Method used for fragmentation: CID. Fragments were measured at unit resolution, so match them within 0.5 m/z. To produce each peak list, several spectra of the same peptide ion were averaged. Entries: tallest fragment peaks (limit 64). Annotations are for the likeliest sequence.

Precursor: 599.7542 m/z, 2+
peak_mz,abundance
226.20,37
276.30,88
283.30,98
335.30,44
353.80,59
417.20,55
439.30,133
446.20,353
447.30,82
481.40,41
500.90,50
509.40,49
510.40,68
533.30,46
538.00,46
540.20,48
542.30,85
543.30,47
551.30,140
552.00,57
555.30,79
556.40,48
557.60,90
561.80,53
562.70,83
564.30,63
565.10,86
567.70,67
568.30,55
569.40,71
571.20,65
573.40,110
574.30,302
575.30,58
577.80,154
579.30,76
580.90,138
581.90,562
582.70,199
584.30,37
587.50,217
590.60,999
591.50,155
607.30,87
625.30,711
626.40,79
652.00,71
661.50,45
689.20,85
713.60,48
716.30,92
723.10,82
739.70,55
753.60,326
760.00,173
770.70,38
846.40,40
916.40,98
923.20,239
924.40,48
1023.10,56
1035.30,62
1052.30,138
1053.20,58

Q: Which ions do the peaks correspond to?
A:
m/z 276.30: y2
m/z 283.30: b3
m/z 439.30: y3
m/z 446.20: b4
m/z 447.30: b4 isotope
m/z 510.40: y4
m/z 574.30: b5
m/z 575.30: b5 isotope
m/z 590.60: precursor-H2O++
m/z 607.30: y5-H2O
m/z 625.30: y5
m/z 626.40: y5 isotope
m/z 689.20: b6
m/z 753.60: y6
m/z 916.40: y7
m/z 923.20: b8
m/z 1035.30: b9-NH3
m/z 1052.30: b9
m/z 1053.20: b9 isotope

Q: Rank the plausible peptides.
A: Q(-17.03)GNYQDAYEK 0.99

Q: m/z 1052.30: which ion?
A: That's b9 at m/z 1052.30, in other words the first 9 residues (QGNYQDAYE), charge 1+.

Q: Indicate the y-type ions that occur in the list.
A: y2, y3, y4, y5, y6 and y7.

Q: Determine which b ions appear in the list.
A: b3, b4, b5, b6, b8 and b9.

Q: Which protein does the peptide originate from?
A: DnaJ homolog subfamily C member 7 homolog (SPBC543.02c, Q9HGM9), residues 236 to 245.